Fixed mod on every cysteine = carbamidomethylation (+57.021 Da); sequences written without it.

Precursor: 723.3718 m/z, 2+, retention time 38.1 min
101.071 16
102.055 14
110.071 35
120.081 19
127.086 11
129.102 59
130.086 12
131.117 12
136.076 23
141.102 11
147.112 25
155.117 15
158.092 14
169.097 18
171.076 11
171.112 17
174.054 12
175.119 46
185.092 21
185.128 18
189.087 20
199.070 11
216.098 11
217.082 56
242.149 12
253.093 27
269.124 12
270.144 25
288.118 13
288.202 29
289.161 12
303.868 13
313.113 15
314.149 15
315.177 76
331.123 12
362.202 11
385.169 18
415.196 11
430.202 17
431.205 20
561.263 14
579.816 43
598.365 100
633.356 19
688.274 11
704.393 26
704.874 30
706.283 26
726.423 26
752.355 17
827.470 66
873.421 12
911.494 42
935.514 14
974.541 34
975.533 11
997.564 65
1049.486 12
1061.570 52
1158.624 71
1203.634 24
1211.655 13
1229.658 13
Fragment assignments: [(175.119, "y1 +R"), (289.161, "y2 +N"), (598.365, "y5 +PLV"), (726.423, "y6 +Q"), (827.470, "y7 +T"), (974.541, "y8 +F"), (1061.570, "y9 +S"), (1158.624, "y10 +P"), (579.816, "y10 2+"), (1229.658, "y11 +A"), (217.082, "b2 +SE"), (288.118, "b3 +A"), (385.169, "b4 +P"), (158.092, "y1-NH3"), (1211.655, "y11-H2O"), (199.070, "b2-H2O"), (189.087, "a2"), (561.263, "int PSFTQ"), (101.071, "immonium Q"), (102.055, "immonium E"), (120.081, "immonium F")]
Putative peptide: SEAPSFTQPLVNR
Confidence: 0.99
Formula: C63H100N18O21; Precursor mass error: -1.4 ppm; Explained intensity: 42%; Cleavages seen: 9 of 12; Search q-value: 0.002; Protein: Myosin-binding protein C, cardiac-type (MYBPC3, Q14896); Taxon: Homo sapiens; Specificity: one end was not made by the enzyme; Order not fixed by the main ion series: S1-E2, P9-V11

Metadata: Sampled organism(s): Homo sapiens. Sample details: material: right atrium biopsy; clinical group: mitral valve regurgitation; fraction: 12. Protein cleavage by trypsin. Spectra were acquired by HCD fragmentation; the instrument was Q Exactive.